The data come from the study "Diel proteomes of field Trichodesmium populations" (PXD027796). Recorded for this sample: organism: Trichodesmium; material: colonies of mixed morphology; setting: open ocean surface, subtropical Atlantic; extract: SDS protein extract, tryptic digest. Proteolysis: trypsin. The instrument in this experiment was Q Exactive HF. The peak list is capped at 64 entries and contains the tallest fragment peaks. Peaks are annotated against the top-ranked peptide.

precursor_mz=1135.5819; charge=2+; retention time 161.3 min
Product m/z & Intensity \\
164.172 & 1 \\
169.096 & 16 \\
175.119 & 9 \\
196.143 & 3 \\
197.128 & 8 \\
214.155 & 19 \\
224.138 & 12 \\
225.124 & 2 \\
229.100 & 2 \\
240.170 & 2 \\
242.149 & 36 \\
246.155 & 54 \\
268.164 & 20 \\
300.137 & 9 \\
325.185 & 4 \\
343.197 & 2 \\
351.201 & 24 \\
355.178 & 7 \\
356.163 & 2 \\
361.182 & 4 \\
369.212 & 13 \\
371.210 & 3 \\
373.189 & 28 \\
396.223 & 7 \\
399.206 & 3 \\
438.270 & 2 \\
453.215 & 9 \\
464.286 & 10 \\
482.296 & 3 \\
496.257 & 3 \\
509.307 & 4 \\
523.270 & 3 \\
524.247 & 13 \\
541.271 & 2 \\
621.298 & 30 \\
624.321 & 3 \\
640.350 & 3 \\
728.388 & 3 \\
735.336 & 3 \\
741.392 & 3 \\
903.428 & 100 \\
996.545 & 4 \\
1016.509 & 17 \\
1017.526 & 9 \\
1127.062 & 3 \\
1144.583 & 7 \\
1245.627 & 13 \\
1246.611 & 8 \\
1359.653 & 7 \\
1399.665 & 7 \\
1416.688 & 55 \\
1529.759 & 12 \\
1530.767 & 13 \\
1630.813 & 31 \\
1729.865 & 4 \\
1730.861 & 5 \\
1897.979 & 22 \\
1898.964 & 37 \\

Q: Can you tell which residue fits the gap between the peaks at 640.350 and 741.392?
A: Gap: 101.042 | Match: threonine (T) | Residue mass: 101.048

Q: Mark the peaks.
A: 175.119 is y1+ +R | 246.155 is y2+ +A | 361.182 is y3+ +D | 524.247 is y4+ +Y | 621.298 is y5+ +P | 735.336 is y6+ +N | 903.428 is y8+ +PA | 1016.509 is y9+ +I | 1144.583 is y10+ +Q | 1245.627 is y11+ +T | 1359.653 is y12+ +N | 1416.688 is y13+ +G | 1529.759 is y14+ +I | 1630.813 is y15+ +T | 1729.865 is y16+ +V | 1897.979 is y18+ +PA | 242.149 is b2+ +QL | 373.189 is b3+ +M | 541.271 is b5+ +PA | 640.350 is b6+ +V | 741.392 is b7+ +T | 1399.665 is y13-NH3+ | 224.138 is b2-H2O+ | 225.124 is b2-NH3+ | 355.178 is b3-H2O+ | 356.163 is b3-NH3+ | 453.215 is b4-NH3+ | 523.270 is b5-H2O+ | 214.155 is a2+ | 1127.062 is precursor-NH3++ | 169.096 is internal PA | 229.100 is internal MP | 268.164 is internal PAV | 300.137 is internal MPA | 325.185 is internal TQI-H2O | 343.197 is internal TQI | 369.212 is internal PAVT | 396.223 is internal IPAN | 399.206 is internal MPAV | 482.296 is internal PAVTI | 1530.767 is y14+ isotope | 1730.861 is y16+ isotope

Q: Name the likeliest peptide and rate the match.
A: QLMPAVTIGNTQIPANPYDAR
Estimated confidence: 0.99
Also possible: none found

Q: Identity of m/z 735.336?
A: m/z 735.336 = y6+; the last 6 residues (NPYDAR), charge 1+.

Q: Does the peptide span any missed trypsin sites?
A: No site was missed.

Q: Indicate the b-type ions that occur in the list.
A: b2, b3, b5, b6 and b7.

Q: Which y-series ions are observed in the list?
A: y1, y2, y3, y4, y5, y6, y8, y9, y10, y11, y12, y13, y14, y15, y16 and y18.